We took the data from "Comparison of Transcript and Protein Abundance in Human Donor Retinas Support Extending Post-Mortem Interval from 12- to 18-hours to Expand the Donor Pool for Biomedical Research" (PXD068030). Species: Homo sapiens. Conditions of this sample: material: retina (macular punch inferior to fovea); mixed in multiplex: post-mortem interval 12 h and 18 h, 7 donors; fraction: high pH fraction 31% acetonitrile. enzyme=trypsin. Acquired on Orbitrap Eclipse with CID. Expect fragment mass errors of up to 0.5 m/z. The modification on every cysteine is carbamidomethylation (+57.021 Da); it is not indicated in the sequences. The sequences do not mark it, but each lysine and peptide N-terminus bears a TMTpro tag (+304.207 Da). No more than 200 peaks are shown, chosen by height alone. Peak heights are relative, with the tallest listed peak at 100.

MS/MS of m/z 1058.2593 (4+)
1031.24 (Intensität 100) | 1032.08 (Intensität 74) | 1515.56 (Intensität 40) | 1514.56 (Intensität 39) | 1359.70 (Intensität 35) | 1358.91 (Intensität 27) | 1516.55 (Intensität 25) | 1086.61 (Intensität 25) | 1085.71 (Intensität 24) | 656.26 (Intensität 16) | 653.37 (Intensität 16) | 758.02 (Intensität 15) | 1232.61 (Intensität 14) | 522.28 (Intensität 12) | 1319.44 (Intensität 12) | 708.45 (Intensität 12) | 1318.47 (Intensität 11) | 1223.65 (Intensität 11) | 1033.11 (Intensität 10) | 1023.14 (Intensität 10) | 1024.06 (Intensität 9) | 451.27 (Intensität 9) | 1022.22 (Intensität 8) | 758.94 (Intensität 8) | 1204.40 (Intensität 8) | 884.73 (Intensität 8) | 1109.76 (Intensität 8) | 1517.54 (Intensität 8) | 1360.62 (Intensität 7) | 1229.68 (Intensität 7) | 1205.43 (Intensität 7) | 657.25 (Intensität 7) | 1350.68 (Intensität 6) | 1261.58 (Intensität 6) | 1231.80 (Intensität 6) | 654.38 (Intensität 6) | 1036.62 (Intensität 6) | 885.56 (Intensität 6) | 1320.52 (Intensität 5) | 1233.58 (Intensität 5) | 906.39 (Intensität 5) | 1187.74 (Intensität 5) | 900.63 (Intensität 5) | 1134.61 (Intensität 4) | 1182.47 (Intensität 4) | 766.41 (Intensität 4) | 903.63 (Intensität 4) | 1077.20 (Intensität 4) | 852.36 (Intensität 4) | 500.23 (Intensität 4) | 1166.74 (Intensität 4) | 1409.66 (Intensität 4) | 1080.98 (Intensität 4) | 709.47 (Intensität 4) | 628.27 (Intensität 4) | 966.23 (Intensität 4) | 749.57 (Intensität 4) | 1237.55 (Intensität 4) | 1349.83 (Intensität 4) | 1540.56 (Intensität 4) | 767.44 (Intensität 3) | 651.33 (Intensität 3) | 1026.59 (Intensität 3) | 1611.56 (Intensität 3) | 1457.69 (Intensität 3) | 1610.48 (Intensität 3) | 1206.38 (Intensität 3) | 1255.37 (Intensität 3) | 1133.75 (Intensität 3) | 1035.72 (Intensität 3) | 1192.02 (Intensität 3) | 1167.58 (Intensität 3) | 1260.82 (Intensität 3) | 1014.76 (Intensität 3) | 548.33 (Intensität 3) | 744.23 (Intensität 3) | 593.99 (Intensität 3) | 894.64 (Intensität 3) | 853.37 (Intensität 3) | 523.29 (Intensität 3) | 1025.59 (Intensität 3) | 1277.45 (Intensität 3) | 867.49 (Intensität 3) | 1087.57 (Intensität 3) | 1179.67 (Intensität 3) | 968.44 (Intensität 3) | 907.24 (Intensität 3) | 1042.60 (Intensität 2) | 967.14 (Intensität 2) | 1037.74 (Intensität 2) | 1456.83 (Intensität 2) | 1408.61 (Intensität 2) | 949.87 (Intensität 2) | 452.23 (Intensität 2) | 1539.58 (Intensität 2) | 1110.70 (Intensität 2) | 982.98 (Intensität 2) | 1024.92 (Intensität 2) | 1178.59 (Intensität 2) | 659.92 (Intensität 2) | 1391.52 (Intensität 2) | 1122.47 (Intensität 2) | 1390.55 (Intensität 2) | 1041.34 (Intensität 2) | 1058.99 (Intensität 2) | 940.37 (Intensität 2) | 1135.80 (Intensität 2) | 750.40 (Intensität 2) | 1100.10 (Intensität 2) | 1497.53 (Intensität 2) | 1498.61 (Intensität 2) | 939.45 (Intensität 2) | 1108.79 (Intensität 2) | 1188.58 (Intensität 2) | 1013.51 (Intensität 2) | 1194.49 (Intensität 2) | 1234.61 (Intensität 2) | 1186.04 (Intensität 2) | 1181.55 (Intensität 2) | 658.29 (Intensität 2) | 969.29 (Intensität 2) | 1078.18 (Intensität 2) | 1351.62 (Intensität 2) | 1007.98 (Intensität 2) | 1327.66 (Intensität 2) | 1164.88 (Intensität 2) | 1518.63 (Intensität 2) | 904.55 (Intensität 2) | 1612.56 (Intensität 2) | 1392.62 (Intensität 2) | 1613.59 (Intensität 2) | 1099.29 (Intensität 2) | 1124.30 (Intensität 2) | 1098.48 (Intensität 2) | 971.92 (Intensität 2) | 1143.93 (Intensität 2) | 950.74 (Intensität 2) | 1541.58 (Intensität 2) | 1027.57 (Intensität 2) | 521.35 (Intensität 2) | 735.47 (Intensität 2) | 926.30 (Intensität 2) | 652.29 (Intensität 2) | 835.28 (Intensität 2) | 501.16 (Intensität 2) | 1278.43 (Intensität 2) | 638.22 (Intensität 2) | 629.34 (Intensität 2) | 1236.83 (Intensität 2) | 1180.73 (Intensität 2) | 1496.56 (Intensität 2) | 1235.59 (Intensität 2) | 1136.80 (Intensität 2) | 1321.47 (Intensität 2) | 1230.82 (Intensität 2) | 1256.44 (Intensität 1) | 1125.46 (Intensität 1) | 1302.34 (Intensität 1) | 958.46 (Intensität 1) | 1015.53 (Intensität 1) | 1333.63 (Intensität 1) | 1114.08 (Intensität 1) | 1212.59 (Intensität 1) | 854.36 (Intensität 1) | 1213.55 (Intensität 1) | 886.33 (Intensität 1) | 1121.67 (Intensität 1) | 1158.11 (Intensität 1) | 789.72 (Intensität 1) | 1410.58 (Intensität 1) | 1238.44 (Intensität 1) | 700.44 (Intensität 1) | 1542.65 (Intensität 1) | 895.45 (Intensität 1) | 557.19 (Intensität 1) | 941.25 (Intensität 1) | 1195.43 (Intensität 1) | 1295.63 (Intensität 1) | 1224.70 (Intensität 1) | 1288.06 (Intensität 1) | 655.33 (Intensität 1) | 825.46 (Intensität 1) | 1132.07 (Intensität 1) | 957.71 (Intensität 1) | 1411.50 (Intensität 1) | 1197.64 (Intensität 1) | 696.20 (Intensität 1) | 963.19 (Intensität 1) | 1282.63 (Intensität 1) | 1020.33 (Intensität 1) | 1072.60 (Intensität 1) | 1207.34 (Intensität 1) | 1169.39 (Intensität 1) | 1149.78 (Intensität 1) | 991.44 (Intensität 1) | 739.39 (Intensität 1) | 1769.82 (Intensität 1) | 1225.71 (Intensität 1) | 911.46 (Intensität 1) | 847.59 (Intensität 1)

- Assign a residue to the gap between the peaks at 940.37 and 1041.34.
  A difference of 100.97 is observed; it matches threonine (T), residue mass 101.05.

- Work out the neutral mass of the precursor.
  Take the m/z, subtract 1.00728, multiply what remains by 4, and you get 4229.008 Da.

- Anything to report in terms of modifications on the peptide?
  No, there is none to report.

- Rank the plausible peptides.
  CWSSDTYNPVPGVMDGVPSANNYQGGFGTTLMAK
Chance of being right: 99%

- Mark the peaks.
  451.27 is y1 | 452.23 is y1 13C | 522.28 is y2 | 523.29 is y2 13C | 651.33 is b2 | 652.29 is b2 13C | 653.37 is y3 | 654.38 is y3 13C | 758.02 is b10 2+ | 766.41 is y4 | 867.49 is y5 | 940.37 is b5 | 941.25 is b5 13C | 968.44 is y6 | 969.29 is y6 13C | 1022.22 is y17-H2O 2+ | 1025.59 is y7 | 1031.24 is y17 2+ | 1041.34 is b6 | 1085.71 is b17 2+ | 1204.40 is b7 | 1205.43 is b7 13C | 1229.68 is y9 | 1230.82 is y9 13C | 1318.47 is b8 | 1358.91 is y24 2+ | 1514.56 is b10 | 1515.56 is b10 13C

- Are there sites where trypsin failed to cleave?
  No.

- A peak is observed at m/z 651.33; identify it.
  mz=651.33; ion=b2; description=the first 2 residues (CW), charge 1+

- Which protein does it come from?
  3-hydroxyisobutyrate dehydrogenase, mitochondrial (HIBADH, P31937), residues 251 to 284.

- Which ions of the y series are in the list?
  y1, y2, y3, y4, y5, y6, y7, y9, y17 and y24.